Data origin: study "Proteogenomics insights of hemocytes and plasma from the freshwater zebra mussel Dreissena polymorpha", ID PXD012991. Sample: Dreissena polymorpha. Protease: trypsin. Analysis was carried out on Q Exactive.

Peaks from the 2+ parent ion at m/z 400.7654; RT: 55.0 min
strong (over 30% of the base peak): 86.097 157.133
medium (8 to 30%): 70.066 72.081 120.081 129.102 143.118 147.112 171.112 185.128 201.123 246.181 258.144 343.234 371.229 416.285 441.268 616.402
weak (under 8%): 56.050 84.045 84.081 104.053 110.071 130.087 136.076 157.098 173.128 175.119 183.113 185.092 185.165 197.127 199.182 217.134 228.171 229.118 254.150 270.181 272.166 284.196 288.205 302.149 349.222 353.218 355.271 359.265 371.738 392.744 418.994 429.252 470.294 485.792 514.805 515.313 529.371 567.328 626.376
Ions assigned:
y1	147.11
y2	246.18
y3	359.27
y4	416.29
y5	529.37
y6	616.40
b2	185.13
y1-H2O	129.10
y1-NH3	130.09
y2-H2O	228.17
b3-H2O	254.15
a2	157.13
internal-LG-CO	143.12
internal-LG	171.11
internal-LS-CO	173.13
internal-LS-H2O	183.11
internal-LS	201.12
internal-SLG	258.14
internal-GLV	270.18
internal-LGL	284.20
internal-LSLG	371.23
imm. V	72.08
imm. K-NH3	84.08
imm. L/I	86.10
Best match: ALSLGLVK
Conf.: firm, 99%
Mods: none
Formula: C37H69N9O10
Calculated monoisotopic mass: 799.5167 Da
Mass error: -0.6 ppm
Bond coverage: 6 of 7
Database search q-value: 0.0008
From protein: 26S proteasome non-ATPase regulatory subunit 13 (DPMN_040898, A0A9D4CXK3)
Position in protein: 316-323
Precursor neutral mass: 799.516 Da
Residues whose order the peaks leave open: A1-L2